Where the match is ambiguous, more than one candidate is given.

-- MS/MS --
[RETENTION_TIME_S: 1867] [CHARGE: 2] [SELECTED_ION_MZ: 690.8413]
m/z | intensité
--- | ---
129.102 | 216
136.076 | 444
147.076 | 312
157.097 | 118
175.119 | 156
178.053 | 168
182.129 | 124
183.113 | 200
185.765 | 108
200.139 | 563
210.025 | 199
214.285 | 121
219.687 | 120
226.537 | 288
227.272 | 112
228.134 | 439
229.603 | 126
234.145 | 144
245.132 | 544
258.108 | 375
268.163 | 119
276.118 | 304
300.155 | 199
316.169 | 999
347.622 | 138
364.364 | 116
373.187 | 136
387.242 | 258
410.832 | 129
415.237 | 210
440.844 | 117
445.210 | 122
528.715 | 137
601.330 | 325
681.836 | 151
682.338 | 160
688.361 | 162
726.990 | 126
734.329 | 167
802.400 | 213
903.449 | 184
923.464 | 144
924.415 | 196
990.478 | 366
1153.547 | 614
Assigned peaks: y10 (1153.547) | a2 (200.139) | imm(Y) (136.076) | b2 (228.134) | y9 (990.478) | y5 (601.330) | y7 (802.400) | y8 (903.449) | y6 (688.361) | precursor-H2O++ iso1 (682.338) | y1 (175.119) | precursor-H2O++ (681.836) | b3-H2O (373.187)
Putative IDs:
1) QVYSTNSPSELR (confidence 0.99)
Monoisotopic mass: 1379.6681 Da
Mass error: -0.0 ppm
Matched intensity: 37%
Bond coverage: 7 of 11
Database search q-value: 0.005
Precursor neutral mass: 1379.668 Da
Termini: one end was not made by the enzyme
Residues whose order the peaks leave open: Q1-V2, P8-L11

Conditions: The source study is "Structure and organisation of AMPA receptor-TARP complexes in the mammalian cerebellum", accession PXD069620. Derived from Sus scrofa domesticus. Recorded for this sample: material: cerebellar synaptosome AMPA receptor complexes; treatment: GluA4 nanobody (Nb74) pull-down. The protein sample was treated with trypsin for digestion. MS instrument: Q Exactive Plus | fragmentation: HCD.